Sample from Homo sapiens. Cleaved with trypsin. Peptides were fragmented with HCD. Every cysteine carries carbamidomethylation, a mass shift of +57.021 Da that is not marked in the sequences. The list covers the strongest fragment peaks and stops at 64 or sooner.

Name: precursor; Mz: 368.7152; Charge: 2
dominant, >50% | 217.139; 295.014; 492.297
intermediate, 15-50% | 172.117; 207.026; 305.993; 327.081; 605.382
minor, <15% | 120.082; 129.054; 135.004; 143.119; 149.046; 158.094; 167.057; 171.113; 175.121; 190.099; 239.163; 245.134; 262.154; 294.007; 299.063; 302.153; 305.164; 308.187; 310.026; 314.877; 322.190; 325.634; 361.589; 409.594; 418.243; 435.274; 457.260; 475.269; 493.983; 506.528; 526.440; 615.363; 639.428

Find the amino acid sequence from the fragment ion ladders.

Precursor neutral mass is 735.416 Da (m/z 368.7152, charge state 2+).

y series, read from the C-terminus, beginning at water plus a proton (19.018):
y1 175.121: +156.103 = R
y2 322.190: +147.069 = F
y3 435.274: +113.084 = L/I
y4 492.297: +57.023 = G
y5 605.382: +113.085 = L/I
Interval from the last y ion to the full peptide (MH+): 131.04 = M

b ions, from the N-terminus, starting at a proton (1.007):
b2 245.134: +244.127 = a gap that fits F + P, or L/I + M (order open)
b3 302.153: +57.019 = G
Subtract the last b ion from the whole peptide (MH+, less water): 416.26 = unidentified residues

The peptide in the match is MLGLFR, at 735.410 Da by calculation. Telling L from I takes more than these masses.

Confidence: secure, 99%
Assignments:
175.121 y1
322.190 y2
435.274 y3
492.297 y4
605.382 y5
245.134 b2
302.153 b3
158.094 y1-NH3
305.164 y2-NH3
475.269 y4-NH3
217.139 a2
143.119 internal LG-CO
171.113 internal LG
120.082 Imm-F